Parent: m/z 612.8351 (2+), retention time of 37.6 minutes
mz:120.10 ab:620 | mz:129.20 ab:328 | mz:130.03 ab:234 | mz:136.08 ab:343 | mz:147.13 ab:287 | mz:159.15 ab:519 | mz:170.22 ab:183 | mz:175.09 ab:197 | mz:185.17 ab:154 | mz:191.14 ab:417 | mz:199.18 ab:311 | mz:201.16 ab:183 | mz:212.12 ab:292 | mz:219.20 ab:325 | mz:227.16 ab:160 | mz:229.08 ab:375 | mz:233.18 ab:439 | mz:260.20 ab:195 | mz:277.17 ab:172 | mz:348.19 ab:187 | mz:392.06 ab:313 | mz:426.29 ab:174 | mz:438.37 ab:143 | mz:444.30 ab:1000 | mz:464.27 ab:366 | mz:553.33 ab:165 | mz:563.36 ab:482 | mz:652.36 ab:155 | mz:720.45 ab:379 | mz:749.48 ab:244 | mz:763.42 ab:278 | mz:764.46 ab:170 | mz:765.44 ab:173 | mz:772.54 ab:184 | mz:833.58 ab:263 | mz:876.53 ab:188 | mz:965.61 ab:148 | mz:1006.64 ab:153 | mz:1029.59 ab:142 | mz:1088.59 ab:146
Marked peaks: 129.20 [y1-H2O], 136.08 [immonium Y], 147.13 [y1], 201.16 [a2], 212.12 [b2-NH3], 229.08 [b2], 260.20 [y2], 392.06 [b3], 426.29 [y4-H2O], 444.30 [y4], 720.45 [y6], 763.42 [b6-H2O], 764.46 [b6-H2O M+1], 833.58 [y7], 965.61 [b8]
Likeliest peptide: NNYIYIPSLK
Probability: 99%
Modifications: none; Molecular formula: C58H89N13O16; Share of listed intensity explained: 42%; Bond coverage: 6 of 9; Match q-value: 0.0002; From protein: NADH-quinone oxidoreductase subunit G (nuoG, P57257); Location: 359-368; Residues the ladder does not order: Y5-I6, P7-S8

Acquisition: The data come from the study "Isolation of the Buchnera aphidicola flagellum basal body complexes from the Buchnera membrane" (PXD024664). Origin (species): Buchnera aphidicola str. APS (Acyrthosiphon pisum). Conditions of this sample: strain: APS (symbiont of Acyrthosiphon pisum); material: Buchnera cells isolated from pea aphids; host: Acyrthosiphon pisum line LSR1, 4th instar. The peptides come from proteins digested with trypsin. The experiment used Orbitrap Fusion as its mass spectrometer. Fragment m/z values are accurate only to about 0.5.